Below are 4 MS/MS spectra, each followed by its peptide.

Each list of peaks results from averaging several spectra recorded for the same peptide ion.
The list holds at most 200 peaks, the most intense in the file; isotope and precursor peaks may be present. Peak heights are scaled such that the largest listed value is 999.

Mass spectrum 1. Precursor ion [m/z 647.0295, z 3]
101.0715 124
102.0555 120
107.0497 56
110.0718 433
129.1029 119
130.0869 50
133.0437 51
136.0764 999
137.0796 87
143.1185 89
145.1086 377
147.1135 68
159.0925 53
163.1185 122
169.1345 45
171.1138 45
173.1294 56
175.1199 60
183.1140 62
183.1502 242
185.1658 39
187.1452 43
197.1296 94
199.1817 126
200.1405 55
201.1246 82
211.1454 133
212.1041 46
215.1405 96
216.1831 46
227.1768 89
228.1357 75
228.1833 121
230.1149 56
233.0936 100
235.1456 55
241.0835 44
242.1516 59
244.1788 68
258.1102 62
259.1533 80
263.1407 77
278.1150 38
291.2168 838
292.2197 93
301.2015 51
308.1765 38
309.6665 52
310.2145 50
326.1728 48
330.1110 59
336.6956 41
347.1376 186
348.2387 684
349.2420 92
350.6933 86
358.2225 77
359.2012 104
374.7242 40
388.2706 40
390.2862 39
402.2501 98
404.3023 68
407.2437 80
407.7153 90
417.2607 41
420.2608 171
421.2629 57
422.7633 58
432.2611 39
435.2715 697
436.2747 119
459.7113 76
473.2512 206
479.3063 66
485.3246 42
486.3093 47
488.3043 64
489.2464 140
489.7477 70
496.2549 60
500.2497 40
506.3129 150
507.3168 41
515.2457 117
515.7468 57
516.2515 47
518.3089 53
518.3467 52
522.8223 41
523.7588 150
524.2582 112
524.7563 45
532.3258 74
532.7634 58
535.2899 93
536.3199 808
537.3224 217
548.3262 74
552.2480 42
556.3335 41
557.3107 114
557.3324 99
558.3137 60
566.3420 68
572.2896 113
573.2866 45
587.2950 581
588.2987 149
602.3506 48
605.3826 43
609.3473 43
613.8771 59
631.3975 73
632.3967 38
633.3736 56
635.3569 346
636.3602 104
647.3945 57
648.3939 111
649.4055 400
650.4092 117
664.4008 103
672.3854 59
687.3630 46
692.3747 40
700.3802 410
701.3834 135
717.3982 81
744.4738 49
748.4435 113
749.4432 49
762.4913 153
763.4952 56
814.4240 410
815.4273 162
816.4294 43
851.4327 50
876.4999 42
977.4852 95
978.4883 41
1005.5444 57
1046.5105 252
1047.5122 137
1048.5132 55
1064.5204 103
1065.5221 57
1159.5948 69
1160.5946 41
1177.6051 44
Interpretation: (+144.10)-NVDNINYSLLLTSGK(+144.10)
Estimated confidence: 99%
Peak annotations: {"136.0764": "imm. Y", "137.0796": "imm. Y M+1", "145.1086": "cleaved tag", "173.1294": "internal-SL-CO", "183.1140": "internal-SL-H2O", "187.1452": "internal-LT-CO", "197.1296": "internal-LT-H2O", "199.1817": "internal-LL-CO", "200.1405": "internal-NI-CO", "201.1246": "internal-SL", "215.1405": "internal-LT", "227.1768": "internal-LL", "228.1357": "internal-NI", "259.1533": "b1", "278.1150": "internal-NY", "291.2168": "y1", "292.2197": "y1 M+1", "348.2387": "y2", "349.2420": "y2 M+1", "358.2225": "b2", "359.2012": "internal-LTSG", "417.2607": "y3-H2O", "435.2715": "y3", "436.2747": "y3 M+1", "473.2512": "b3", "518.3089": "y4-H2O", "536.3199": "y4", "537.3224": "y4 M+1", "587.2950": "b4", "588.2987": "b4 M+1", "631.3975": "y5-H2O", "632.3967": "y5-H2O M+1", "649.4055": "y5", "650.4092": "y5 M+1", "672.3854": "a5", "700.3802": "b5", "701.3834": "b5 M+1", "744.4738": "y6-H2O", "762.4913": "y6", "763.4952": "y6 M+1", "814.4240": "b6", "815.4273": "b6 M+1", "816.4294": "b6 M+2", "977.4852": "b7", "978.4883": "b7 M+1", "1046.5105": "b8-H2O", "1047.5122": "b8-H2O M+1", "1048.5132": "b8-H2O M+2", "1064.5204": "b8", "1065.5221": "b8 M+1", "1159.5948": "b9-H2O", "1160.5946": "b9-H2O M+1", "1177.6051": "b9"}

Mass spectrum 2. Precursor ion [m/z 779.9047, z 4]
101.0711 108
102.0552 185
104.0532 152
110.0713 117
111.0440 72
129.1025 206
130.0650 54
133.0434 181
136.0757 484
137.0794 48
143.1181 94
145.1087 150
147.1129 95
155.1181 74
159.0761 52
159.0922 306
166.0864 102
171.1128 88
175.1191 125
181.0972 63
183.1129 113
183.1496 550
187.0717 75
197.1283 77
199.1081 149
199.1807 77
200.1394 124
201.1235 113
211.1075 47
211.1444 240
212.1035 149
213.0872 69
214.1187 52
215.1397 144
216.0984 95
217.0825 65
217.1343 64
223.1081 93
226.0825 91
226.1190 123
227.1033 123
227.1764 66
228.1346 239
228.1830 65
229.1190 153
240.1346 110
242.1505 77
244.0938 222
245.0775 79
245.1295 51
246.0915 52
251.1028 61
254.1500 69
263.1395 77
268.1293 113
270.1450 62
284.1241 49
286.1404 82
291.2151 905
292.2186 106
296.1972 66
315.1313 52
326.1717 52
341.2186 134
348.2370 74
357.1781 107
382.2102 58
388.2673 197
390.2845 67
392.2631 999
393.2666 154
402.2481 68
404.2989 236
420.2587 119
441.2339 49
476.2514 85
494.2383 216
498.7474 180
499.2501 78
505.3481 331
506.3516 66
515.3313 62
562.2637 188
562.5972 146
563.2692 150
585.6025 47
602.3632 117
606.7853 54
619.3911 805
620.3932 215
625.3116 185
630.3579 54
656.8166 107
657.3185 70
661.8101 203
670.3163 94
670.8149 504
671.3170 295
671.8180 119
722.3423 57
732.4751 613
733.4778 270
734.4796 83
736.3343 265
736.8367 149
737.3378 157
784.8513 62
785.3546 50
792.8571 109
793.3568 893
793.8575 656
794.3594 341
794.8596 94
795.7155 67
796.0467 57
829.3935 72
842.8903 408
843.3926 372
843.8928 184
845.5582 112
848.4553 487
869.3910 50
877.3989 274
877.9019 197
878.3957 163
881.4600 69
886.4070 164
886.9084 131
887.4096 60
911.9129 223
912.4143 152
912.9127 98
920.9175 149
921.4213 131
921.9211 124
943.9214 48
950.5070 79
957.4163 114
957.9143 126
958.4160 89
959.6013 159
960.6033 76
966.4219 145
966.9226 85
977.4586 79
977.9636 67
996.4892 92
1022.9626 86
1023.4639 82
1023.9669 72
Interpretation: (+144.10)-SFDK(+144.10)DDESQMNVSC(+57.02)LLNILNITK(+144.10)
Estimated confidence: 99%
Peak annotations: {"101.0711": "imm. Q", "102.0552": "imm. E", "104.0532": "imm. M", "133.0434": "imm. C(cam)", "145.1087": "cleaved tag", "197.1283": "internal-IT-H2O", "199.1807": "internal-LL-CO", "200.1394": "internal-LN-CO", "214.1187": "internal-NV", "215.1397": "internal-IT", "216.0984": "internal-SQ", "217.0825": "internal-ES", "227.1764": "internal-LL", "228.1346": "internal-LN", "245.0775": "internal-DE", "246.0915": "internal-MN", "291.2151": "y1", "292.2186": "y1 M+1", "341.2186": "internal-LLN", "392.2631": "y2", "393.2666": "y2 M+1", "441.2339": "b5++", "494.2383": "b3", "498.7474": "b6++", "499.2501": "b6++ M+1", "505.3481": "y3", "506.3516": "y3 M+1", "602.3632": "y4-NH3", "606.7853": "b8++", "619.3911": "y4", "620.3932": "y4 M+1", "661.8101": "b9-H2O++", "670.8149": "b9++", "671.3170": "b9++ M+1", "671.8180": "b9++ M+2", "732.4751": "y5", "733.4778": "y5 M+1", "734.4796": "y5 M+2", "736.3343": "b10++", "736.8367": "b10++ M+1", "737.3378": "b10++ M+2", "793.3568": "b11++", "793.8575": "b11++ M+1", "794.3594": "b11++ M+2", "794.8596": "b11++ M+3", "842.8903": "b12++", "843.3926": "b12++ M+1", "843.8928": "b12++ M+2", "845.5582": "y6", "877.3989": "b13-H2O++", "877.9019": "b13-H2O++ M+1", "878.3957": "b13-H2O++ M+2", "881.4600": "b5", "886.4070": "b13++", "886.9084": "b13++ M+1", "887.4096": "b13++ M+2", "957.4163": "b14-H2O++", "957.9143": "b14-H2O++ M+1", "958.4160": "b14-H2O++ M+2", "959.6013": "y7", "960.6033": "y7 M+1", "966.4219": "b14++", "966.9226": "b14++ M+1", "996.4892": "b6", "1022.9626": "b15++", "1023.4639": "b15++ M+1", "1023.9669": "b15++ M+2"}

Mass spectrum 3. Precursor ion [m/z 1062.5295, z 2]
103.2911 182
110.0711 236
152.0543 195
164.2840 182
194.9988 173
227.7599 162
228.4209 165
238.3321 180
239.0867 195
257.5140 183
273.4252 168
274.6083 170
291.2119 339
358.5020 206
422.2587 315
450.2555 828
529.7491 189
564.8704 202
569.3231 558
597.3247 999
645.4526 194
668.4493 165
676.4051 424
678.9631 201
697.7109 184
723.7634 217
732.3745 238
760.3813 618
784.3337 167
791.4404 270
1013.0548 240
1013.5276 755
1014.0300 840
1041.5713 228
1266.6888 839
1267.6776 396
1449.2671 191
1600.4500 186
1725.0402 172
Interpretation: (+144.10)-S(+79.97)VHFYPQHLDGNTLK(+144.10)
Estimated confidence: 99%
Taxon: Plasmodium falciparum
Peak annotations: {"110.0711": "imm. H", "291.2119": "y1", "450.2555": "b3-H3PO4", "597.3247": "b4-H3PO4", "676.4051": "y5", "760.3813": "b5-H3PO4", "1013.5276": "precursor-H3PO4++", "1014.0300": "precursor-H3PO4++ M+1", "1041.5713": "y8", "1266.6888": "y10", "1267.6776": "y10 M+1"}

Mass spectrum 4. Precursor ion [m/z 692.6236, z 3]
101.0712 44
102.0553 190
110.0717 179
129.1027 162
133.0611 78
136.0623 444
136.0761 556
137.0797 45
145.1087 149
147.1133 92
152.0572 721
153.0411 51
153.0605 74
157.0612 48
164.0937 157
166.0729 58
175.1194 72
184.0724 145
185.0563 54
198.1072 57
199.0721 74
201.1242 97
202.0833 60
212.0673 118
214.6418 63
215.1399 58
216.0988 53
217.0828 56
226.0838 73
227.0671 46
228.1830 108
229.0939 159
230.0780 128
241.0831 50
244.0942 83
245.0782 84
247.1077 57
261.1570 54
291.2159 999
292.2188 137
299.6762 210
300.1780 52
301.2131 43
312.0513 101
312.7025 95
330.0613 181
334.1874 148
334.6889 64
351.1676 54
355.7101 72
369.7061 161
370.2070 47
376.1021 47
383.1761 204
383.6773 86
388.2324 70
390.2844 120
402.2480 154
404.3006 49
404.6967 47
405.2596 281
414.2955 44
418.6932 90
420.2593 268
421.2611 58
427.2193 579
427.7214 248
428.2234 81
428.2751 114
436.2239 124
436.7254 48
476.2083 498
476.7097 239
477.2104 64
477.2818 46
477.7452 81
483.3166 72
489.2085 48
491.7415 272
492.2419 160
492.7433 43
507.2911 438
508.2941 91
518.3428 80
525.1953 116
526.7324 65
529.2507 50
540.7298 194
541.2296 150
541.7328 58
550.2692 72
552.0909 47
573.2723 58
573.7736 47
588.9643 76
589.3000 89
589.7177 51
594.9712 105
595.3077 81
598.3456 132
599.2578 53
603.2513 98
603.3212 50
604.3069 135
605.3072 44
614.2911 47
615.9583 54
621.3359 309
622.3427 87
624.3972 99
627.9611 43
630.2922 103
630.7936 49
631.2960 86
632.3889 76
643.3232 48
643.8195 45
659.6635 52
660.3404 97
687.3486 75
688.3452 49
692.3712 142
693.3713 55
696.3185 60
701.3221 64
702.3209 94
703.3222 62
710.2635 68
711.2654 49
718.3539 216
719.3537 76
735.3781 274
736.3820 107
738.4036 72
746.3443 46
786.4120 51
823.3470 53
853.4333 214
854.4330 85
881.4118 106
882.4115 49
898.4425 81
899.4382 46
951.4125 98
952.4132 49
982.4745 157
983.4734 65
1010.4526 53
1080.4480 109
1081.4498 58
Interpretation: (+144.10)-RIS(+79.97)DS(+79.97)ADEYNNSEK(+144.10)
Estimated confidence: 99%
Peak annotations: {"102.0553": "imm. E", "136.0761": "imm. Y", "137.0797": "imm. Y M+1", "145.1087": "cleaved tag", "291.2159": "y1", "292.2188": "y1 M+1", "299.6762": "b4-H3PO4++", "300.1780": "b4-H3PO4++ M+1", "301.2131": "b1", "383.1761": "b5-H3PO4++", "383.6773": "b5-H3PO4++ M+1", "402.2480": "y2-H2O", "414.2955": "b2", "418.6932": "b6-H3PO4++", "420.2593": "y2", "421.2611": "y2 M+1", "476.2083": "b7-H3PO4++", "476.7097": "b7-H3PO4++ M+1", "477.2104": "b7-H3PO4++ M+2", "483.3166": "b3-H3PO4", "507.2911": "y3", "508.2941": "y3 M+1", "525.1953": "b7++", "540.7298": "b8-H3PO4++", "541.2296": "b8-H3PO4++ M+1", "541.7328": "b8-H3PO4++ M+2", "589.7177": "b8++", "598.3456": "b4-H3PO4", "603.3212": "y4-H2O", "604.3069": "y4-NH3", "605.3072": "y4-NH3 M+1", "621.3359": "y4", "622.3427": "y4 M+1", "696.3185": "b4", "718.3539": "y5-NH3", "719.3537": "y5-NH3 M+1", "735.3781": "y5", "736.3820": "y5 M+1", "881.4118": "y6-NH3", "882.4115": "y6-NH3 M+1", "898.4425": "y6", "899.4382": "y6 M+1", "951.4125": "b7-H3PO4", "952.4132": "b7-H3PO4 M+1", "1010.4526": "y7-NH3", "1080.4480": "b8-H3PO4", "1081.4498": "b8-H3PO4 M+1"}

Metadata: Sample organism: Plasmodium falciparum. Fragmentation type: HCD.